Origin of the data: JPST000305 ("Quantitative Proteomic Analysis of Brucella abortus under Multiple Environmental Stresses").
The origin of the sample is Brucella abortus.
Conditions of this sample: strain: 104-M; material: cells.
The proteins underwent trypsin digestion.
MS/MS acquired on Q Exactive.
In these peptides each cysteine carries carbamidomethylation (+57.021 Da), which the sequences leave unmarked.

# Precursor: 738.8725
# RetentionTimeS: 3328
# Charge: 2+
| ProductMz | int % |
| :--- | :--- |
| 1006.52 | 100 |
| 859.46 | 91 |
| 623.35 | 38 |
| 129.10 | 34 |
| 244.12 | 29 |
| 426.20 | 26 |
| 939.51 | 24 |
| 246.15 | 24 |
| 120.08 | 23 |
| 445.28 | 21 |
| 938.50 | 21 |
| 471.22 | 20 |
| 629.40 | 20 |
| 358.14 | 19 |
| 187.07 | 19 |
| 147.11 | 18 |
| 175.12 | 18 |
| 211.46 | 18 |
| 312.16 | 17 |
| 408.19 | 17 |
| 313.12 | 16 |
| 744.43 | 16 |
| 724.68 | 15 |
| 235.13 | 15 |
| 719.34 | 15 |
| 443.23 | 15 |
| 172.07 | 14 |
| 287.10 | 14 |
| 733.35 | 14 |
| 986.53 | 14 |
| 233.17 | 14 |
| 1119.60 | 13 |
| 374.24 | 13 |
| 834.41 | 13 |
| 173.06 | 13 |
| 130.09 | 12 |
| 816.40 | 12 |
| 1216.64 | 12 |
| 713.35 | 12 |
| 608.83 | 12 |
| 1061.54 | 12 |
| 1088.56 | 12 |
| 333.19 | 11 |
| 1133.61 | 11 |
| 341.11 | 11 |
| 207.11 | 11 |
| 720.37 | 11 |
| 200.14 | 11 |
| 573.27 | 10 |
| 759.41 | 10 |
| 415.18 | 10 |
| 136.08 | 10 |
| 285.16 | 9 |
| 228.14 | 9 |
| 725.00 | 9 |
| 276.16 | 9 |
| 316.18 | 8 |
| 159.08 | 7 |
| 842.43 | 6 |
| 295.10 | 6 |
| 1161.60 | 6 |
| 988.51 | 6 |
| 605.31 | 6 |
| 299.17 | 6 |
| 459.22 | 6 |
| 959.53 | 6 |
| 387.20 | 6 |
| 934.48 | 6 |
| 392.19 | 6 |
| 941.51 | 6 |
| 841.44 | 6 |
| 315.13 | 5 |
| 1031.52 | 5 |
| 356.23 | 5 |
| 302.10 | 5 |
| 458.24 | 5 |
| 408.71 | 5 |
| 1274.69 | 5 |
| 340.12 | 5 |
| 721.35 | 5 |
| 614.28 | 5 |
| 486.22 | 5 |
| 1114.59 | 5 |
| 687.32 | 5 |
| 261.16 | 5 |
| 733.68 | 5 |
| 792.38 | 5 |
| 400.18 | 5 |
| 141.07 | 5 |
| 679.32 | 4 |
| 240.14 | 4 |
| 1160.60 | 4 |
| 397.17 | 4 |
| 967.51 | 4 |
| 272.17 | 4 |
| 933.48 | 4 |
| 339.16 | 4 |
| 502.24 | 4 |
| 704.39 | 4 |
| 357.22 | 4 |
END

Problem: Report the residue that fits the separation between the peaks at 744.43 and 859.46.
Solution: The interval measures 115.03 and matches asparagine (N) with deamidation, residue mass 115.03.

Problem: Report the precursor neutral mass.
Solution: 1475.730 Da, obtained as 2 × (m/z − 1.00728).

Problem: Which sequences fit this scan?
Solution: ADGNLFN[Deamidated]DALAQVK, probability 0.99

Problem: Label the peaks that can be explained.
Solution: y1 = 147.11 | y3 = 374.24 | y4 = 445.28 | y6 = 629.40 | y7 = 744.43 | y8 = 859.46 | y9 = 1006.52 | y10 = 1119.60 | b2 = 187.07 | b4 = 358.14 | b5 = 471.22 | y1-H2O = 129.10 | y1-NH3 = 130.09 | y3-H2O = 356.23 | y3-NH3 = 357.22 | y8-H2O = 841.44 | y8-NH3 = 842.43 | y9-H2O = 988.51 | b4-H2O = 340.12 | b4-NH3 = 341.11 | a5 = 443.23 | int GNL = 285.16 | int DGN = 287.10 | int AQV = 299.17 | int N[Deamidated]DA = 302.10 | int DGNL = 400.18 | int N[Deamidated]DAL = 415.18 | immonium F = 120.08

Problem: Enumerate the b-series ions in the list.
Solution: b2, b4 and b5.

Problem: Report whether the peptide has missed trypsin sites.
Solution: No site was missed.

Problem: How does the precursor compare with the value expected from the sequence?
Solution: Computed m/z 738.8701, giving +3.3 ppm error.

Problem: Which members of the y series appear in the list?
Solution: y1, y3, y4, y6, y7, y8, y9 and y10.